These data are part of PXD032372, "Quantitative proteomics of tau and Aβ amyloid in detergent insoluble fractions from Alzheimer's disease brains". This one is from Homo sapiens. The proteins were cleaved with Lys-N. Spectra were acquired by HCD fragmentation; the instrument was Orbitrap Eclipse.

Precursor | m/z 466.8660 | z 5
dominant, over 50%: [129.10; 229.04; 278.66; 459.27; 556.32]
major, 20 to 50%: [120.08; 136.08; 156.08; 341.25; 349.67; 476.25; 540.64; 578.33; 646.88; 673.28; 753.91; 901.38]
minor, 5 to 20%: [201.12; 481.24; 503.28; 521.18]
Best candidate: KVLNQQLTNHIRDTLPGLRN, probable
Formula: C100H172N34O30
Mass error: -1.8 ppm
Explained intensity: 41%
Taxon: Homo sapiens
Measured neutral mass: 2329.294 Da
Ions assigned: 556.32 -> y5; 459.27 -> y4; 278.66 -> y5 2+; 540.64 -> y14 3+; 753.91 -> y13 2+; 341.25 -> b3